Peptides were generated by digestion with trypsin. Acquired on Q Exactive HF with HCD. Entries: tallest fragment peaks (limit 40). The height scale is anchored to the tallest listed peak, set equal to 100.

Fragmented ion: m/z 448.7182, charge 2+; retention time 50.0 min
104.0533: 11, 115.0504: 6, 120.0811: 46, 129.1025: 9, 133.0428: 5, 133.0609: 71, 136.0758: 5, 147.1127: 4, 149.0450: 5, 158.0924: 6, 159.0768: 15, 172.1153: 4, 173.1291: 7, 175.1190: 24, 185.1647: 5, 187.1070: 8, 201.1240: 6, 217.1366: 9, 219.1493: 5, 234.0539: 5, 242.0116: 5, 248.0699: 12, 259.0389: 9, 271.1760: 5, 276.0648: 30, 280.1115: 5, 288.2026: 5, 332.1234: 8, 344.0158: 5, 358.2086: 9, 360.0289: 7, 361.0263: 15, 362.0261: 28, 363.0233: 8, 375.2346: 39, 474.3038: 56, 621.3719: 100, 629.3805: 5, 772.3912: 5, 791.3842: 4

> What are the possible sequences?
DC(+57.02)FVSLR (high)

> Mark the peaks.
| m/z | ion |
|---|---|
| 120.0811 | F immonium |
| 133.0428 | C(cam) immonium |
| 158.0924 | y(1)-NH3 |
| 173.1291 | internal SL-CO |
| 175.1190 | y(1) |
| 187.1070 | internal VS |
| 201.1240 | internal SL |
| 248.0699 | a(2) |
| 271.1760 | y(2)-NH3 |
| 276.0648 | b(2) |
| 288.2026 | y(2) |
| 358.2086 | y(3)-NH3 |
| 375.2346 | y(3) |
| 474.3038 | y(4) |
| 621.3719 | y(5) |

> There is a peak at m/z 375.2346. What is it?
The peak at m/z 375.2346 is y(3): the last 3 residues (SLR), charge 1+.